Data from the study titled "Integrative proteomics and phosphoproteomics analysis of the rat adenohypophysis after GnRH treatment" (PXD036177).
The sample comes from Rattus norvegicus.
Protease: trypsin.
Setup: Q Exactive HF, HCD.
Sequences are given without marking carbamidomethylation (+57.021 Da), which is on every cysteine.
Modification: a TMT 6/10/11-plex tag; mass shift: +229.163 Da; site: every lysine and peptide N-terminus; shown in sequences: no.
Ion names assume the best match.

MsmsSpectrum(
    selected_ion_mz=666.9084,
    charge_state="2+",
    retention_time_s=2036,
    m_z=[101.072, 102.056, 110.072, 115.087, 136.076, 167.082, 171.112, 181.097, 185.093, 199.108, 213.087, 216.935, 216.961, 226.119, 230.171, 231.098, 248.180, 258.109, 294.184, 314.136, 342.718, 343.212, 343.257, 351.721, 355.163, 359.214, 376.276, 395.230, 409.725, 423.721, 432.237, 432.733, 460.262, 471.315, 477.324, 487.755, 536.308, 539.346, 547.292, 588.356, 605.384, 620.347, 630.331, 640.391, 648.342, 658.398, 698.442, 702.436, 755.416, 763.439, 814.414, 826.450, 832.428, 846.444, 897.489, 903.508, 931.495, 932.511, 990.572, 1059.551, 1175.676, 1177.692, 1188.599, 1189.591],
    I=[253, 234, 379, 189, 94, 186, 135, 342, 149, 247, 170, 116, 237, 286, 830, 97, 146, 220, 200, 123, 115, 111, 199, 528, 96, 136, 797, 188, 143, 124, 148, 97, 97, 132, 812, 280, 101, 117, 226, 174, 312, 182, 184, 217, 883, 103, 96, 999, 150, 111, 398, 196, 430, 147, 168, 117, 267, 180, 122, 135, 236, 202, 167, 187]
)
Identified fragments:
mz,ion
101.072,Q immonium
230.171,cleaved tag
343.257,b(1)
376.276,y(1)
471.315,b(2)
536.308,y(2)
658.398,p-17^2+
698.442,b(4)
763.439,y(4)
990.572,y(6)
Rank 1: LQVQVCK
Assignment confidence: 0.90
Modified residues: only the fixed ones
Elemental formula: C53[13C]8H107N13[15N]2O15S
Calculated mass: 1331.8001 Da
Precursor error: +1.6 ppm
Explained intensity: 18%
Backbone bonds with an ion: 6 of 6
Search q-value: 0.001
Species: Rattus norvegicus
Measured neutral mass: 1331.802 Da